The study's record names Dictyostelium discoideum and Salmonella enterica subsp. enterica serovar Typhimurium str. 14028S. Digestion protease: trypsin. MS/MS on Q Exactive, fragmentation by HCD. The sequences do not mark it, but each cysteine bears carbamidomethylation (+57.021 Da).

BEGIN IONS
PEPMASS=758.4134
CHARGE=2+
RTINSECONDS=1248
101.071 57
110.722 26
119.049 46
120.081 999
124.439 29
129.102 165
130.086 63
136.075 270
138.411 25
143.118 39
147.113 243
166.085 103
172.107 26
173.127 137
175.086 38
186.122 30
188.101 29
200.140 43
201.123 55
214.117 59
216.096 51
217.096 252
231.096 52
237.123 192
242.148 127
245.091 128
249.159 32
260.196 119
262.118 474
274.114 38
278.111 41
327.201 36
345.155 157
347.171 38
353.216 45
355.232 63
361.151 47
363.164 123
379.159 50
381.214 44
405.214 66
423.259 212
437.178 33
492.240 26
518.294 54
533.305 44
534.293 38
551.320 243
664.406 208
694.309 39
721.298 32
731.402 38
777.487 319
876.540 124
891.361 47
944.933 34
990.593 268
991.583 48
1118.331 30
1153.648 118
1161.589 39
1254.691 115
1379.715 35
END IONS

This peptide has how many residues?
12 amino acid residues.

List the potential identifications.
FNTYNVLLQYIK
Certainty: 99%

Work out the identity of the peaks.
y1	147.113
y2	260.196
y3	423.259
y4	551.320
y5	664.406
y6	777.487
y7	876.540
y8	990.593
y9	1153.648
y10	1254.691
b2	262.118
b3	363.164
y1-H2O	129.102
y1-NH3	130.086
y4-H2O	533.305
y4-NH3	534.293
b2-NH3	245.091
b3-H2O	345.155
internal NV-CO	186.122
internal NT-CO	188.101
internal NV	214.117
internal NT	216.096
internal LQ	242.148
internal YN	278.111
internal NVL	327.201
internal LLQ	355.232
internal NTY-H2O	361.151
internal NTY	379.159
internal LQY	405.214
internal LLQY	518.294
immonium Q	101.071
immonium F	120.081
immonium Y	136.075

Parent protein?
ATP synthase subunit alpha, mitochondrial (atp1, Q9XPJ9, Dictyostelium discoideum), residues 17 to 28.

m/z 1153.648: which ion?
That's y9 at m/z 1153.648, in other words the last 9 residues (YNVLLQYIK), charge 1+.

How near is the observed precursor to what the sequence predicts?
Calc. m/z 758.4139, error -0.7 ppm.